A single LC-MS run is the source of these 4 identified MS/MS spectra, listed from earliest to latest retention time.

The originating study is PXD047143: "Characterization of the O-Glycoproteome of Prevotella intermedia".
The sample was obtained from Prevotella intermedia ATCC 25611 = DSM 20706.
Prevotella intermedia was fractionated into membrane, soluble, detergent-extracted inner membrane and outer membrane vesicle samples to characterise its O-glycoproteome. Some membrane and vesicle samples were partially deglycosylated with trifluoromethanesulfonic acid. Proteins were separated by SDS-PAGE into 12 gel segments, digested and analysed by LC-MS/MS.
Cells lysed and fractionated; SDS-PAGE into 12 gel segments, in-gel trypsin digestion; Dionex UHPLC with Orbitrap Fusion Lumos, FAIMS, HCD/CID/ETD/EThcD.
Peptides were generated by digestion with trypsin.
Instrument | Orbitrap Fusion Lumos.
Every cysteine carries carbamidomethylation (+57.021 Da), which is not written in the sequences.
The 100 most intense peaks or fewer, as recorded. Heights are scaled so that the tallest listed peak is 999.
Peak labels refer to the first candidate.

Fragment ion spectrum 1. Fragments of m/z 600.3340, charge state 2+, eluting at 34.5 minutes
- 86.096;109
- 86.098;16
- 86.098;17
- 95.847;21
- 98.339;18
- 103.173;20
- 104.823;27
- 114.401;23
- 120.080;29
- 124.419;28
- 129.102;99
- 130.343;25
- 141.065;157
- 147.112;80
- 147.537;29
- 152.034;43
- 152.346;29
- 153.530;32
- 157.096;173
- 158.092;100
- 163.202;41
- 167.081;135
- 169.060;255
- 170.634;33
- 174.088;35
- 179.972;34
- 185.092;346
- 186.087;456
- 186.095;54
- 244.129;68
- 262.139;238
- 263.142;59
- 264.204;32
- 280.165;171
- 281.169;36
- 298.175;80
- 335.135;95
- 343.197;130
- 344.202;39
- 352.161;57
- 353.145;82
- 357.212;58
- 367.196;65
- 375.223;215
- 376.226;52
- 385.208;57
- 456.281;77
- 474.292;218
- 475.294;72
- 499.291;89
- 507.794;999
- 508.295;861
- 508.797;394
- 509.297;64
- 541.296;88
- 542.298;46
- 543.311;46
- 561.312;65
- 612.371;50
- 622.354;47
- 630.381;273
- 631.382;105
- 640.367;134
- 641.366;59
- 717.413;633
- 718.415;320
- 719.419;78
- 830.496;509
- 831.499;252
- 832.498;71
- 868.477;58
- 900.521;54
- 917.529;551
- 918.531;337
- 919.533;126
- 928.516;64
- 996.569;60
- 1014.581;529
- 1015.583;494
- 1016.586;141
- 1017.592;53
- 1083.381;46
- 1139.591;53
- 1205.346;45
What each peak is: Imm-L/I at 86.096; y(1)-H2O at 129.102; y(1) at 147.112; int. GV at 157.096; a(2) at 158.092; int. PS-H2O at 167.081; b(2)-NH3 at 169.060; int. PS at 185.092; b(2) at 186.087; int. PS isotope at 186.095; y(2)-H2O at 244.129; y(2) at 262.139; y(2) isotope at 263.142; int. PSL-H2O at 280.165; int. PSL-H2O isotope at 281.169; int. PSL at 298.175; int. SGVV at 343.197; int. SGVV isotope at 344.202; b(4)-H2O at 352.161; b(4)-NH3 at 353.145; y(3)-H2O at 357.212; y(3) at 375.223; y(3) isotope at 376.226; int. PSLS at 385.208; y(4)-H2O at 456.281; y(4) at 474.292; y(4) isotope at 475.294; y(10)^2+ at 507.794; y(10)^2+ isotope at 508.295; y(10)^2+ 2nd isotope at 508.797; y(10)^2+ 3rd isotope at 509.297; int. PSLSGV at 541.296; int. PSLSGV isotope at 542.298; y(6)-H2O at 612.371; y(6) at 630.381; y(6) isotope at 631.382; y(7) at 717.413; y(7) isotope at 718.415; y(7) 2nd isotope at 719.419; y(8) at 830.496; y(8) isotope at 831.499; y(8) 2nd isotope at 832.498; y(9) at 917.529; y(9) isotope at 918.531; y(9) 2nd isotope at 919.533; y(10)-H2O at 996.569; y(10) at 1014.581; y(10) isotope at 1015.583; y(10) 2nd isotope at 1016.586; y(10) 3rd isotope at 1017.592
What it could be:
1. ANPSLSGVVIDK - 0.99

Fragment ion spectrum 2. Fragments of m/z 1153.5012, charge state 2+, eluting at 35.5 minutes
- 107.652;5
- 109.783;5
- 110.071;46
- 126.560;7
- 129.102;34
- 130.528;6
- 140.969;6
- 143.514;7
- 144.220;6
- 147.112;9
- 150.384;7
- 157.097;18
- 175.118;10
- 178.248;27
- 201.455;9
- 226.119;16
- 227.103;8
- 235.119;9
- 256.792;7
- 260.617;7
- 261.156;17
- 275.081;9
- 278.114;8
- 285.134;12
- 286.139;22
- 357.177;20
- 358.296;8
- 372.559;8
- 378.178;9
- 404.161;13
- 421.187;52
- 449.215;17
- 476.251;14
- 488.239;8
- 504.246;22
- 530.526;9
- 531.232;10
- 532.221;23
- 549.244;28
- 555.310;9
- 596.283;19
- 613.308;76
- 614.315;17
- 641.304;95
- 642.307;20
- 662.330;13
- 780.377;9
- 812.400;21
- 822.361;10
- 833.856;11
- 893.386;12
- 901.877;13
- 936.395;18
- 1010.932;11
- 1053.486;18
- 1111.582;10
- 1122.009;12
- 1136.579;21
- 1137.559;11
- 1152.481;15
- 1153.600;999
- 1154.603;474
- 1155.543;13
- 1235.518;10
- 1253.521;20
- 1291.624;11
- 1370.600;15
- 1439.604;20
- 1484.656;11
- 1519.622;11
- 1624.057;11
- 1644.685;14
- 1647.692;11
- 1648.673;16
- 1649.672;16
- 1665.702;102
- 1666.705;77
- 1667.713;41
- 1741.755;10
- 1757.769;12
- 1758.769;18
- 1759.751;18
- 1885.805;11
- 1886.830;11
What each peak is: Imm-H at 110.071; a(2) at 129.102; y(1) at 147.112; b(2) at 157.097; int. PE at 227.103; int. HP at 235.119; y(2) at 261.156; int. NC at 275.081; int. FH at 285.134; b(3) at 286.139; b(4) at 357.177; y(3)-NH3 at 404.161; y(3) at 421.187; a(5) at 476.251; b(5) at 504.246; y(4)-H2O at 531.232; y(4)-NH3 at 532.221; y(4) at 549.244; a(6) at 613.308; a(6) isotope at 614.315; b(6) at 641.304; b(6) isotope at 642.307; y(5) at 662.330; y(6) at 822.361; y(14)^2+ at 901.877; y(7) at 936.395; y(16)^2+ at 1010.932; b(9) at 1053.486; y(10)-H2O at 1235.518; y(10) at 1253.521; b(12) at 1370.600; y(11) at 1439.604; b(13) at 1484.656; b(14) at 1644.685; y(13)-H2O at 1647.692; y(13)-NH3 at 1648.673; y(13)-NH3 isotope at 1649.672; y(13) at 1665.702; y(13) isotope at 1666.705; y(13) 2nd isotope at 1667.713; b(15) at 1757.769; b(15) isotope at 1758.769; b(16) at 1885.805
What it could be:
1. GVEAFHPEWTSENCIQCNK - 0.99

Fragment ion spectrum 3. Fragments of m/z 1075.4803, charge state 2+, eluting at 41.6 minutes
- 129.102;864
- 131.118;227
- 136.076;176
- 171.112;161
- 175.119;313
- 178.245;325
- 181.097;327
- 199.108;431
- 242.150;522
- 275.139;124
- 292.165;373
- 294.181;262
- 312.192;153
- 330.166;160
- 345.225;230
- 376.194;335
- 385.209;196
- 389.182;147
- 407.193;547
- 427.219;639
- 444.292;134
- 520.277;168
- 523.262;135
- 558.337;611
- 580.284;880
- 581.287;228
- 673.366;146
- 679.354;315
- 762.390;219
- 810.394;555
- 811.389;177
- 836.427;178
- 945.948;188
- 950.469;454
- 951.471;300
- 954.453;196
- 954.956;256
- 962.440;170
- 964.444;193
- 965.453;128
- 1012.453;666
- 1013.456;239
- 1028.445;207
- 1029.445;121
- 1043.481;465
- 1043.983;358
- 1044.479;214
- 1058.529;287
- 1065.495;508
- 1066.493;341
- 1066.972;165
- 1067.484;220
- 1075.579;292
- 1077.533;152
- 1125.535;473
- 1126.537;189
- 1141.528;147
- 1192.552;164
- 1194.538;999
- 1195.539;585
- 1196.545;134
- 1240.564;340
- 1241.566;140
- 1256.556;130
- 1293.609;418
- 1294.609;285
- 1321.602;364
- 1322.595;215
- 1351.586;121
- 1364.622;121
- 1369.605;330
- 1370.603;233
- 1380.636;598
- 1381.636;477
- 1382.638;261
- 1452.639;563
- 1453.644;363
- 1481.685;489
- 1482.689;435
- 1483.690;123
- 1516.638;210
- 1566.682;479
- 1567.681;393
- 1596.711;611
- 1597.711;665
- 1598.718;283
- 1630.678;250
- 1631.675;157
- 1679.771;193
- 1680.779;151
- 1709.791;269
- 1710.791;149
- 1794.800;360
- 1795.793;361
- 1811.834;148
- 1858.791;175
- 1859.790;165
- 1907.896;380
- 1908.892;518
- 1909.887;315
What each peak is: Imm-Y at 136.076; y(1) at 175.119; b(2)-NH3 at 275.139; b(2) at 292.165; y(3) at 376.194; b(3)-H2O at 389.182; b(3) at 407.193; b(4) at 520.277; y(4) at 523.262; y(5) at 580.284; y(5) isotope at 581.287; y(6) at 679.354; y(7) at 810.394; y(9) at 1012.453; y(9) isotope at 1013.456; parent-CH4SO^2+ at 1043.481; parent-CH4SO^2+ isotope at 1043.983; parent-CH4SO^2+ 2nd isotope at 1044.479; parent-NH3^2+ at 1066.972; y(10) at 1125.535; y(10) isotope at 1126.537; y(11) at 1240.564; y(11) isotope at 1241.566; y(12)-H2O at 1351.586; y(12) at 1369.605; y(12) isotope at 1370.603; y(13)-CH4SO at 1452.639; y(13)-CH4SO isotope at 1453.644; y(13) at 1516.638; y(14)-CH4SO at 1566.682; y(14)-CH4SO isotope at 1567.681; y(14) at 1630.678; y(14) isotope at 1631.675; y(15)-CH4SO at 1679.771; y(15)-CH4SO isotope at 1680.779; y(16)-CH4SO at 1794.800; y(16)-CH4SO isotope at 1795.793; y(16) at 1858.791; y(16) isotope at 1859.790
What it could be:
1. YKDLNM(ox)EDISDMVGFSNR - 0.99

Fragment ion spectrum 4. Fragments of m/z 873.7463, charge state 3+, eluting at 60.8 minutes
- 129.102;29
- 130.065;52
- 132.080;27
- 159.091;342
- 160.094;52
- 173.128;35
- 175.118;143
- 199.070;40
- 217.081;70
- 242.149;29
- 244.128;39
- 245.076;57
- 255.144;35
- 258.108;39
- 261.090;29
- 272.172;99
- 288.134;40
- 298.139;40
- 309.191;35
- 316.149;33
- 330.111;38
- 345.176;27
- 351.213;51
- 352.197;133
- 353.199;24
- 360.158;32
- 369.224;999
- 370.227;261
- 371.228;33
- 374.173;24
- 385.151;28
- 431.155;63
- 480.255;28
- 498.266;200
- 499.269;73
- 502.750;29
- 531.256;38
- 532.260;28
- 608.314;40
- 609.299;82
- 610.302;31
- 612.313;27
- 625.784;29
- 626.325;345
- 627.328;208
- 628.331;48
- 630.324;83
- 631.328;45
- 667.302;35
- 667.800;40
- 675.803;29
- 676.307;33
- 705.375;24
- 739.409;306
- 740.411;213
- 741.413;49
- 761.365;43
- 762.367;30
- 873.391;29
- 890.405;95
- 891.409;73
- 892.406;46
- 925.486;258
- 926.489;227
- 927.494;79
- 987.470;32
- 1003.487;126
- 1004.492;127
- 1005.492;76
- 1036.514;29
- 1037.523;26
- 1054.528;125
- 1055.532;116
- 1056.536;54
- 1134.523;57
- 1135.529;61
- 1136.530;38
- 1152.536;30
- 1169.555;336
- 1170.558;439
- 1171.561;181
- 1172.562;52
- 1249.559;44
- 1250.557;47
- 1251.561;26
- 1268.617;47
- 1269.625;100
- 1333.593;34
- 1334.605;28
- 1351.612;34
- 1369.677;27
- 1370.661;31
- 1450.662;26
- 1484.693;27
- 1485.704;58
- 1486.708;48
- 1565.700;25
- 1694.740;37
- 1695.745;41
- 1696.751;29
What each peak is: Imm-W at 159.091; Imm-W isotope at 160.094; y(1) at 175.118; int. TD-H2O at 199.070; int. TD at 217.081; int. IQ at 242.149; int. DK at 244.128; int. DE at 245.076; y(2)-NH3 at 255.144; int. QE at 258.108; int. ME at 261.090; y(2) at 272.172; b(2) at 288.134; int. DTV-H2O at 298.139; int. DTV at 316.149; int. TDK at 345.176; y(3)-H2O at 351.213; y(3)-NH3 at 352.197; y(3)-NH3 isotope at 353.199; int. VME at 360.158; y(3) at 369.224; y(3) isotope at 370.227; y(3) 2nd isotope at 371.228; int. MEL at 374.173; b(3)-H2O at 385.151; int. DEW at 431.155; y(4)-H2O at 480.255; y(4) at 498.266; y(4) isotope at 499.269; b(4) at 531.256; b(4) isotope at 532.260; y(5)-H2O at 608.314; y(5)-NH3 at 609.299; y(5)-NH3 isotope at 610.302; b(5)-H2O at 612.313; y(5) at 626.325; y(5) isotope at 627.328; y(5) 2nd isotope at 628.331; b(5) at 630.324; b(5) isotope at 631.328; b(11)^2+ at 675.803; b(11)^2+ isotope at 676.307; y(6) at 739.409; y(6) isotope at 740.411; y(6) 2nd isotope at 741.413; b(6) at 761.365; b(6) isotope at 762.367; b(7) at 890.405; b(7) isotope at 891.409; b(7) 2nd isotope at 892.406; y(7) at 925.486; y(7) isotope at 926.489; y(7) 2nd isotope at 927.494; b(8) at 1003.487; b(8) isotope at 1004.492; b(8) 2nd isotope at 1005.492; y(8)-H2O at 1036.514; y(8)-H2O isotope at 1037.523; y(8) at 1054.528; y(8) isotope at 1055.532; y(8) 2nd isotope at 1056.536; b(9) at 1134.523; b(9) isotope at 1135.529; b(9) 2nd isotope at 1136.530; y(9)-NH3 at 1152.536; y(9) at 1169.555; y(9) isotope at 1170.558; y(9) 2nd isotope at 1171.561; y(9) 3rd isotope at 1172.562; b(10) at 1249.559; b(10) isotope at 1250.557; b(10) 2nd isotope at 1251.561; y(10) at 1268.617; y(10) isotope at 1269.625; b(11)-NH3 at 1333.593; b(11)-NH3 isotope at 1334.605; y(11) at 1369.677; y(12) at 1484.693; y(12) isotope at 1485.704; y(12) 2nd isotope at 1486.708
What it could be:
1. WTDKVMELMDTVDEWIQEPPR as its M+1 isotope - 0.90